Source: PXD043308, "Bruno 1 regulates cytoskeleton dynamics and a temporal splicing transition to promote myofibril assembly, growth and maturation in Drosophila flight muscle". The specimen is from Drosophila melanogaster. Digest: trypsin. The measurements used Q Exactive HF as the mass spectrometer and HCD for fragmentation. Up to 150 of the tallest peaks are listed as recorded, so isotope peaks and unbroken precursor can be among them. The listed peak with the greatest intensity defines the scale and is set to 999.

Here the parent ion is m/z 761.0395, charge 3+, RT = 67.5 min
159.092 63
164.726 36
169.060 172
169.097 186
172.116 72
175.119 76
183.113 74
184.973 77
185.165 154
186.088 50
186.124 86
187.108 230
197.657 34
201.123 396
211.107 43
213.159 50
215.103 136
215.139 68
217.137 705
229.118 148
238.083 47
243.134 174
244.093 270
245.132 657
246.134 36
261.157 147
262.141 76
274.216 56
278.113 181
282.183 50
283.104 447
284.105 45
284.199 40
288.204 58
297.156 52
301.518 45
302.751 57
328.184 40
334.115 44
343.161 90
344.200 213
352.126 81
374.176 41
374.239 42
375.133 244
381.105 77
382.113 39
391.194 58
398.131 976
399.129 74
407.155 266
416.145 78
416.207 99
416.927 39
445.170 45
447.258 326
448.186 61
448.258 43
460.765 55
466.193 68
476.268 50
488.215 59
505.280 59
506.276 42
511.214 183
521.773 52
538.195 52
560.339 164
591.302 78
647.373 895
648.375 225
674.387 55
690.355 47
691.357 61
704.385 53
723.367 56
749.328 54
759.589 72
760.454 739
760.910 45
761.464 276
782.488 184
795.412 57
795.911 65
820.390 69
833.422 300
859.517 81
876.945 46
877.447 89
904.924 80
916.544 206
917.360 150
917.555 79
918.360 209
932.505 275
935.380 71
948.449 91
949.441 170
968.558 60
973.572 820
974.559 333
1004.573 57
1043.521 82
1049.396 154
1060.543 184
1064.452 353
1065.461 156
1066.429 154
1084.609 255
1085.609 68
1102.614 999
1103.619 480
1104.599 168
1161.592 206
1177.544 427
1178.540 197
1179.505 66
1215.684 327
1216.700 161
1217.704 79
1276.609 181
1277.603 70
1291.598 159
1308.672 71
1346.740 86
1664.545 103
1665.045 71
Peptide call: EGNDLYNEMIEGGVISLK[Carbamidomethyl]DK
Reliability: 75%
Lower-ranked matches: EGNDLYNEMIEGGVISLKDK[Carbamidomethyl] (confidence 15%)
Too few site-determining ions to place the modification firmly.
Fragment matches (best match):
ion	m/z
b2-18	169.060
internal-IS-18	183.113
internal-VI-28	185.165
internal-IS	201.123
internal-VI	213.159
internal-IE-28	215.139
internal-MI-28	217.137
internal-DL	229.118
internal-IE	243.134
internal-NE	244.093
internal-MI	245.132
internal-MI isotope	246.134
y2	262.141
internal-YN	278.113
b3-18	283.104
b3-18 isotope	284.105
internal-NDL	343.161
internal-EMI	374.176
internal-NEM	375.133
b4-18	398.131
internal-YNE	407.155
b4	416.145
y3	447.258
y3 isotope	448.258
b5-18	511.214
internal-YNEM	538.195
y4	560.339
y5	647.373
y5 isotope	648.375
y14^2	795.412
y14^2 isotope	795.911
y7	859.517
y15^2	876.945
y15^2 isotope	877.447
y8	916.544
b8-18	917.360
y8 isotope	917.555
b8-17	918.360
b8	935.380
y9	973.572
b9-17	1049.396
b9	1066.429
y10-18	1084.609
y10-18 isotope	1085.609
y10	1102.614
y10 isotope	1103.619
b10	1179.505
y11	1215.684
y12	1346.740